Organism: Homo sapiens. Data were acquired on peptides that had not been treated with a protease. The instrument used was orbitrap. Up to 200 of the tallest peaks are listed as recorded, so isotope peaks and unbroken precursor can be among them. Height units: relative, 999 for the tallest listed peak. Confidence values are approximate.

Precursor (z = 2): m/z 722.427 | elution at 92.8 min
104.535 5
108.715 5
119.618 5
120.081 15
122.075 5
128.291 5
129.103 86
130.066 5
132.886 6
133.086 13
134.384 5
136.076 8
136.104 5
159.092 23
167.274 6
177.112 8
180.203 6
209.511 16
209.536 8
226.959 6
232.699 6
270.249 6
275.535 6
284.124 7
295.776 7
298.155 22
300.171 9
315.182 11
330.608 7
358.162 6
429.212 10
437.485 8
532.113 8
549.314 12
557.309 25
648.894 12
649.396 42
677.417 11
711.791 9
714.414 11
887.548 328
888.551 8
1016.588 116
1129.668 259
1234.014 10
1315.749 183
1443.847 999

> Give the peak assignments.
m/z 549.314: y4
m/z 677.417: y5
m/z 887.548: y7
m/z 1016.588: y8
m/z 1129.668: y9
m/z 1315.749: y10
m/z 315.182: b2
m/z 557.309: b4
m/z 298.155: b2-NH3
m/z 1443.847: p
m/z 300.171: WL internal
m/z 429.212: WLE internal
m/z 120.081: imm(F)
m/z 159.092: imm(W)
m/z 888.551: y7 iso1

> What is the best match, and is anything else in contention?
KWLEPLKNLRF
Match probability: 99%